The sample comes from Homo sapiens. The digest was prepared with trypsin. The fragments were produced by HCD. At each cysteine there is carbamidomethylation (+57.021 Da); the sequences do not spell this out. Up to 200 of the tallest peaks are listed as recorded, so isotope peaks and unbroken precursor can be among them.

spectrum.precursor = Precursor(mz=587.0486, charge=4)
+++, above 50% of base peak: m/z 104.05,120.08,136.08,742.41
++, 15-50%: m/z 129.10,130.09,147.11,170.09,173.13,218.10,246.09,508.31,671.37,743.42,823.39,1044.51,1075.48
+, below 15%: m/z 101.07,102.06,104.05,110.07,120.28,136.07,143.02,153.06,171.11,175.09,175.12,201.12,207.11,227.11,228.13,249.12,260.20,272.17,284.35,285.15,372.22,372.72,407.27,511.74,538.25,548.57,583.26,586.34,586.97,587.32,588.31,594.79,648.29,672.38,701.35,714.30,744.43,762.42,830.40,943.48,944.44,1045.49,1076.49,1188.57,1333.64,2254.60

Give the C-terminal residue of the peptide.
That is lysine (K).

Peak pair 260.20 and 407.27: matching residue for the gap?
They sit 147.07 apart, and that matches phenylalanine (F) (residue mass 147.07).

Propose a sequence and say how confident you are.
#1 NMLDKVNEMIIGGGMAYTFLK (99%)

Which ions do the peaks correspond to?
104.05 = immonium M, 136.08 = immonium Y, 120.08 = immonium F, 742.41 = y_6, 743.42 = y_6 iso1, 671.37 = y_5, 129.10 = y_1-H2O, 508.31 = y_4, 246.09 = b_2, 1075.48 = b_9, 147.11 = y_1, 218.10 = a_2, 1044.51 = y_10, 130.09 = y_1-NH3, 672.38 = y_5 iso1, 944.44 = b_8, 1188.57 = b_10, 171.11 = internal IG, 538.25 = b_9(2+), 260.20 = y_2, 744.43 = y_6 iso2, 1076.49 = b_9 iso1, 407.27 = y_3, 285.15 = internal IGGG, 701.35 = b_6, 102.06 = immonium E, 594.79 = b_10(2+), 228.13 = internal IGG, 249.12 = internal TF

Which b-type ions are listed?
b2, b6, b8, b9 and b10.